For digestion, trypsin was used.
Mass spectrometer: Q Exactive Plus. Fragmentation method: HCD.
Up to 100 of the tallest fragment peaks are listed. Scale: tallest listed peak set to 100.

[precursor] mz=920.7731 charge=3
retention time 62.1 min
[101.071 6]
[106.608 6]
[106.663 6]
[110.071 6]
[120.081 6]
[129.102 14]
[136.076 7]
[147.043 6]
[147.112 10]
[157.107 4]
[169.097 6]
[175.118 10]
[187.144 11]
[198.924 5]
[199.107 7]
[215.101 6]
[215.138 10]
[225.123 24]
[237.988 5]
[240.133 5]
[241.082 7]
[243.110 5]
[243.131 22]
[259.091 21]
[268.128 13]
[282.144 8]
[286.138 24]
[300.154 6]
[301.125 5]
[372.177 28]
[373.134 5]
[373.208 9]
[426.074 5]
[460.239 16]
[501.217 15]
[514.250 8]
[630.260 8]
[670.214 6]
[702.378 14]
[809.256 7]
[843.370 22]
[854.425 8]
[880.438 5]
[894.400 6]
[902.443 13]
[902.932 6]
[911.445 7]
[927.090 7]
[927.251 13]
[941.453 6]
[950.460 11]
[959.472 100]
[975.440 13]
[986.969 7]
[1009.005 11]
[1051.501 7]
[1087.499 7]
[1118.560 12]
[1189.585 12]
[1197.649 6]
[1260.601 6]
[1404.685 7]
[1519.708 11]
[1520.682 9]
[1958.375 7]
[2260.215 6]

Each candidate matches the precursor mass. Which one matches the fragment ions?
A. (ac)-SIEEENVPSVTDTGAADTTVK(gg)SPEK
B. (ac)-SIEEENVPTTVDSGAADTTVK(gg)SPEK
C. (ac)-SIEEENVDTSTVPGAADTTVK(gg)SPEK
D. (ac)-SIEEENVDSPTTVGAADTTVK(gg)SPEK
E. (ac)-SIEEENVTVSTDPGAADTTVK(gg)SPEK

Select B ((ac)-SIEEENVPTTVDSGAADTTVK(gg)SPEK). Matched b and y ions stand at 13 for A, 15 for B, 13 for C, 13 for D and 13 for E.

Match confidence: 0.99
Peak labels: 147.112 is y1, 373.208 is y3, 460.239 is y4, 702.378 is y5, 1118.560 is y9, 1189.585 is y10, 1404.685 is y13, 1519.708 is y14, 959.472 is y18²⁺, 1009.005 is y19²⁺, 243.131 is b2, 372.177 is b3, 501.217 is b4, 630.260 is b5, 843.370 is b7, 129.102 is y1-H2O, 902.443 is y17-NH3²⁺, 950.460 is y18-H2O²⁺, 225.123 is b2-H2O, 215.138 is a2, 199.107 is internal-PT, 215.101 is internal-VD, 241.082 is internal-EE-H2O, 259.091 is internal-EE, 282.144 is internal-PTT-H2O, 300.154 is internal-PTT, 373.134 is internal-EEN, 514.250 is internal-PTTVD